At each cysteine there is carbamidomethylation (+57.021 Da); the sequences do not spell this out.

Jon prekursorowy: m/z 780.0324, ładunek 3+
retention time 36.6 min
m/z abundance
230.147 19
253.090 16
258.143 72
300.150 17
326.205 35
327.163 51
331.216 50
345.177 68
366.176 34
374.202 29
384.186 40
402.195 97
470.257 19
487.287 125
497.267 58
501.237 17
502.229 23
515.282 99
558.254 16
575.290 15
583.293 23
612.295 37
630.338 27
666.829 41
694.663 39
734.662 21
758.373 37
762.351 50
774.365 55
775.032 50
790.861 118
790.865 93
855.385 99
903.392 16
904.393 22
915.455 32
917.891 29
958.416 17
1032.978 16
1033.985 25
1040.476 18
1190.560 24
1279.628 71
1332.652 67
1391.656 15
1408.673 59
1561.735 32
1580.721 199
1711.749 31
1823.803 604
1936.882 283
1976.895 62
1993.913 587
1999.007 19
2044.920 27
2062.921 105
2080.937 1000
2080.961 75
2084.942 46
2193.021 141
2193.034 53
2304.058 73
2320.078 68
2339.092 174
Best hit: SGLSGLNEGDQ[+0.9840]VAYELEEDRR - 0.95
Mods: deamidation on Q11
Precursor mass error: +1.4 ppm
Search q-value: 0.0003
Species: Caulobacter vibrioides
Residues the ladder does not order: S1-L3, V12-E17, E18-D19
Assignments: 230.147 a3, 258.143 b3, 327.163 b4-H2O, 331.216 y2, 345.177 b4, 374.202 a5, 384.186 b5-H2O, 402.195 b5, 487.287 a6, 497.267 b6-H2O, 515.282 b6, 575.290 y4, 612.295 b7-NH3, 758.373 b8, 762.351 y12++, 790.865 y13++, 855.385 y14++, 903.392 y15-H2O++, 1279.628 y10, 1391.656 y11-NH3, 1408.673 y11, 1580.721 y13, 1823.803 y15, 1936.882 y16, 1976.895 y17-NH3, 1993.913 y17, 2062.921 y18-H2O, 2080.937 y18

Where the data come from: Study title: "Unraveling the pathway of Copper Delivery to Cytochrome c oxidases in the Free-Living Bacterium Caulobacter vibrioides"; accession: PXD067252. Material from Caulobacter vibrioides NA1000 was analysed. Experimental condition: strain: NA1000; material: whole cells. Digestion was done with trypsin. Instrument = timsTOF Pro.